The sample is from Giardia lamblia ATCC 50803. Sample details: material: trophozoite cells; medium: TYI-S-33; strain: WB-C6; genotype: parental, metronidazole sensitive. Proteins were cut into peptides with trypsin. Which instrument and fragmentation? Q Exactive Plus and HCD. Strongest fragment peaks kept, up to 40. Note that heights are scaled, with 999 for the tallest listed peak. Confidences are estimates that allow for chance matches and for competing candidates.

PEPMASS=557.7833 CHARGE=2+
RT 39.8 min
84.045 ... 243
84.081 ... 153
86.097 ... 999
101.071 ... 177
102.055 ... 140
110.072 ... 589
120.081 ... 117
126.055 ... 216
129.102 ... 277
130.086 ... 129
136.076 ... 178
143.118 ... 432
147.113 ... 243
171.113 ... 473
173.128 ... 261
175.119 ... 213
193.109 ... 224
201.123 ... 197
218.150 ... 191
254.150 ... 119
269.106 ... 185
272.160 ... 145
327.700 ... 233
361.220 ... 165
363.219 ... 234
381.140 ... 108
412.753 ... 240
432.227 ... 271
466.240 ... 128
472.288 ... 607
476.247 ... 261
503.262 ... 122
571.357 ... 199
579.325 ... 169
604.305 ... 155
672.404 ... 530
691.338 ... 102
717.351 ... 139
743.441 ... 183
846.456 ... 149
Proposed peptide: HMGTDLLEAK
Conf.: 0.90
Modified residues: none
Mass error: +2.9 ppm
Bond coverage: 3 of 9
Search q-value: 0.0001
Protein: Aminoacyl-histidine dipeptidase (GL50803_0015832, A0A644FAV9)
Location: 161-170
Residues whose order the peaks leave open: H1-M2, G3-E8
Peak identities: 84.045 [immonium E-H2O] | 84.081 [immonium K-NH3] | 86.097 [immonium L/I] | 102.055 [immonium E] | 110.072 [immonium H] | 129.102 [y1-H2O] | 130.086 [y1-NH3] | 147.113 [y1] | 201.123 [y2-NH3] | 218.150 [y2] | 269.106 [b2] | 846.456 [y8]